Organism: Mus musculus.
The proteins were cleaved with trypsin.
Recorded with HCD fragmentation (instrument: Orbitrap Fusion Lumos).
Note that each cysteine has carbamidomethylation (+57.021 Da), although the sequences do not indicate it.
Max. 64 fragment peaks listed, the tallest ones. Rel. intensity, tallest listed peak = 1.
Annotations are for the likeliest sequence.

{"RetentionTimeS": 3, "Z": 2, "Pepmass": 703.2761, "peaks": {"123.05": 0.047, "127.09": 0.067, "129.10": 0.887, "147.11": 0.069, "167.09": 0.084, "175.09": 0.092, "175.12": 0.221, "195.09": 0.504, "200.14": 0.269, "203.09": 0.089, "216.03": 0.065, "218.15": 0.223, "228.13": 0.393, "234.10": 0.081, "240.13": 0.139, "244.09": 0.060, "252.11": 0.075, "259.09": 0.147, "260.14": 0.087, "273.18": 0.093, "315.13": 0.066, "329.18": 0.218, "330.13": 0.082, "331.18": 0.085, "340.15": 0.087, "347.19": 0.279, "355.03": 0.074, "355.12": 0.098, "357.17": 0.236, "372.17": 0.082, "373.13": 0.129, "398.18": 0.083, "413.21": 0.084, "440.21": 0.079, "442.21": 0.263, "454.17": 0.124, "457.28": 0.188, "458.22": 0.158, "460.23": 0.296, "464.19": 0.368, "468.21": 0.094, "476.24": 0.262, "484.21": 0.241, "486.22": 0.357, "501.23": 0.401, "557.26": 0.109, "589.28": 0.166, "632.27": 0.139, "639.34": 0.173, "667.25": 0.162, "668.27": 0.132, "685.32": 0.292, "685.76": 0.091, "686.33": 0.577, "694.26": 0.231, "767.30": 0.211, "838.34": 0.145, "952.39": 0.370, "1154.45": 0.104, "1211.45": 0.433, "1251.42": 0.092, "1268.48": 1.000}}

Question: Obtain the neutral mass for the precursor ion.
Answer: Neutral mass: 1404.538 Da; formula: (m/z − 1.00728) × 2.

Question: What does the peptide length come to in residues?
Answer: 13 amino acid residues.

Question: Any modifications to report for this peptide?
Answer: No, there is none to report.

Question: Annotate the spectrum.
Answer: y(1) +R at 175.12, y(3) +CE at 464.19, y(6) +STD at 767.30, y(7) +A at 838.34, y(8) +N at 952.39, y(10) +SD at 1154.45, y(11) +G at 1211.45, y(12) +G at 1268.48, b(2) +HG at 195.09, b(3) +G at 252.11, b(5) +SD at 454.17, b(3)-H2O at 234.10, b(8)-NH3++ at 355.12, a(2) at 167.09, p-H2O++ at 694.26

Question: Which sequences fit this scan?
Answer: HGGSDNASTDCER
Match probability: 99%

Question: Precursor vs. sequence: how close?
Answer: From the calculated m/z, 703.2735, an error of +3.7 ppm follows.